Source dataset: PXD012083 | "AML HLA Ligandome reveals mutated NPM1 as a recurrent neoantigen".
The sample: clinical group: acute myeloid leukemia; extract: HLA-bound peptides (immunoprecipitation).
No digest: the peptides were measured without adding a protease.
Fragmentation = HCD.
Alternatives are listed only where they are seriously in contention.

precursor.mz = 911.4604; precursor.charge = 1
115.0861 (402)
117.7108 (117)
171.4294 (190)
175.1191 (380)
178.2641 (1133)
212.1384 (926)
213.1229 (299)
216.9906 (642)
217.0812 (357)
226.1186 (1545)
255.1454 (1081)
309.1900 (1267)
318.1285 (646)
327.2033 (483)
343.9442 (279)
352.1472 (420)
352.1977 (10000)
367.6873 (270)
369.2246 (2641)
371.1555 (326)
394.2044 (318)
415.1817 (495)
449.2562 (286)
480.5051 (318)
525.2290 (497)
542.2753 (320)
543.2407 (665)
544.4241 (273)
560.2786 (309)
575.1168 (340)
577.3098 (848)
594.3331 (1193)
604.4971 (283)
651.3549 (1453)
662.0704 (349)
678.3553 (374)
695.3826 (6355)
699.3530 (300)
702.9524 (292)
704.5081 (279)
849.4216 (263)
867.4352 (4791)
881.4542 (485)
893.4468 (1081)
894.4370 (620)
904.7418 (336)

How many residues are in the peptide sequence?
8 residues long.

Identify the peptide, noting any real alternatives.
SETPQPPR (firm, 99%)

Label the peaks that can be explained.
| m/z | ion |
|---|---|
| 175.1191 | y1+ |
| 217.0812 | b2+ |
| 318.1285 | b3+ |
| 369.2246 | y3+ |
| 415.1817 | b4+ |
| 525.2290 | b5-H2O+ |
| 543.2407 | b5+ |
| 577.3098 | y5-NH3+ |
| 594.3331 | y5+ |
| 678.3553 | y6-NH3+ |
| 695.3826 | y6+ |
| 893.4468 | parent-H2O+ |
| 894.4370 | parent-NH3+ |

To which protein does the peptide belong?
Mortality factor 4-like protein 1 (MORF4L1, Q9UBU8), residues 166 to 173.

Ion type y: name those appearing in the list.
y1, y3, y5 and y6.